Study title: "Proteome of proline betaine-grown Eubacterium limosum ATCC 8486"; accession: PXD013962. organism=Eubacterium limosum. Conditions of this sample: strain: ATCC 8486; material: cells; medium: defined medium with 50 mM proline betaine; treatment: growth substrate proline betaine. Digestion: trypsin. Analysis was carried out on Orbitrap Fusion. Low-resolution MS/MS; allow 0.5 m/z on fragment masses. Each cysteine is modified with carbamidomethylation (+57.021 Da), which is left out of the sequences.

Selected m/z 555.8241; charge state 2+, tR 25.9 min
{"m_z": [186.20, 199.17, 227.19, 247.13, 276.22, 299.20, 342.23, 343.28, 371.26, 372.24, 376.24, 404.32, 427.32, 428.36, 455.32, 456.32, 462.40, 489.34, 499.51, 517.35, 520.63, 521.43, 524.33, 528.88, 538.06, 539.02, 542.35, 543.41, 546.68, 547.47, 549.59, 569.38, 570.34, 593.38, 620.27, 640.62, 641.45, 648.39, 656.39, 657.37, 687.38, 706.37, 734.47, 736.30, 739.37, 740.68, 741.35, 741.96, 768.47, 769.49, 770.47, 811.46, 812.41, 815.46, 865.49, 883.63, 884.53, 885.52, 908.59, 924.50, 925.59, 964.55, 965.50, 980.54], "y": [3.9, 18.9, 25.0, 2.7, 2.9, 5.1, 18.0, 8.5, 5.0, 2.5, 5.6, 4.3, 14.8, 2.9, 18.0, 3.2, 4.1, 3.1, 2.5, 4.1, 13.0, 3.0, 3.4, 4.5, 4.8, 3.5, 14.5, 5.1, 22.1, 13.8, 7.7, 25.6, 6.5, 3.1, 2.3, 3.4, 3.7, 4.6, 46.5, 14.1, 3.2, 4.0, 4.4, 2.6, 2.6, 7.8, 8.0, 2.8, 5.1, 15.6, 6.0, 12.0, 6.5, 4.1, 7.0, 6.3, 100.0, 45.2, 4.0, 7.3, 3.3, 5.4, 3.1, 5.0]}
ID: LIDISPEPVK, confident
PTMs: none
Bond coverage: 7 of 9
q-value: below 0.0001
Marked peaks:
- a2, 199.17
- b2, 227.19
- b3, 342.23
- y3, 343.28
- a4, 427.32
- b4, 455.32
- b4 M+1, 456.32
- b5-18, 524.33
- b5, 542.35
- b5 M+1, 543.41
- prec-18^2+, 546.68
- y5, 569.38
- y5 M+1, 570.34
- y6, 656.39
- y6 M+1, 657.37
- b7, 768.47
- y7, 769.49
- y7 M+1, 770.47
- b8, 865.49
- y8, 884.53
- y8 M+1, 885.52
- b9, 964.55
- b9 M+1, 965.50
- y9-17, 980.54